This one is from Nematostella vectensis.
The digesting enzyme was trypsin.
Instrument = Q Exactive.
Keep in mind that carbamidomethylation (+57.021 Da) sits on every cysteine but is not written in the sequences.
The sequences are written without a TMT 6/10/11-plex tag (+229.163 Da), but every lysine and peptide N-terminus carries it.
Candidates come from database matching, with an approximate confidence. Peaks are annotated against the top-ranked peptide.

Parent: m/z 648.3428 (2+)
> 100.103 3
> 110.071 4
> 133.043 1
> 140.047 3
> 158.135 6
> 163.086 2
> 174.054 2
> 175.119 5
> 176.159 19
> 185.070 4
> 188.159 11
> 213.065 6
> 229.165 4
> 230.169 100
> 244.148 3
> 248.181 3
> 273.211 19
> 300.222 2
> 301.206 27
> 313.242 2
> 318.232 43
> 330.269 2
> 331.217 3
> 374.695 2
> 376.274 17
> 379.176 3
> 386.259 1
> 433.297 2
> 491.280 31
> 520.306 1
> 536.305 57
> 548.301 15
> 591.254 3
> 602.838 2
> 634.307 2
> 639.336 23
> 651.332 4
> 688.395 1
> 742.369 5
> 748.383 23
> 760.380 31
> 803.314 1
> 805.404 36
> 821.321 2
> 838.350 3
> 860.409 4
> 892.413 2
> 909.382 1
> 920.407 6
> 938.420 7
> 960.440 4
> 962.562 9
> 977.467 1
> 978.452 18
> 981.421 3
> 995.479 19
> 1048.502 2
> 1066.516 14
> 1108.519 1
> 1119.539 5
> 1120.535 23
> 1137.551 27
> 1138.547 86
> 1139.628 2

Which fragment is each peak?
376.274 -> y1 +K | 536.305 -> y2 +C | 651.332 -> y3 +D | 748.383 -> y4 +P | 374.695 -> y4++ | 805.404 -> y5 +G | 995.479 -> y6 +W[Trp->Kynurenin] | 301.206 -> b1 +A | 491.280 -> b2 +W[Trp->Kynurenin] | 548.301 -> b3 +G | 760.380 -> b5 +PD | 920.407 -> b6 +C | 634.307 -> y3-NH3 | 977.467 -> y6-H2O | 978.452 -> y6-NH3 | 742.369 -> b5-H2O | 273.211 -> a1 | 520.306 -> a3 | 892.413 -> a6 | 639.336 -> precursor-H2O++ | 133.043 -> Imm-C(cam) | 230.169 -> cleaved tag

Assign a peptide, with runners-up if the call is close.
AW[Trp->Kynurenin]GPDCK [90%]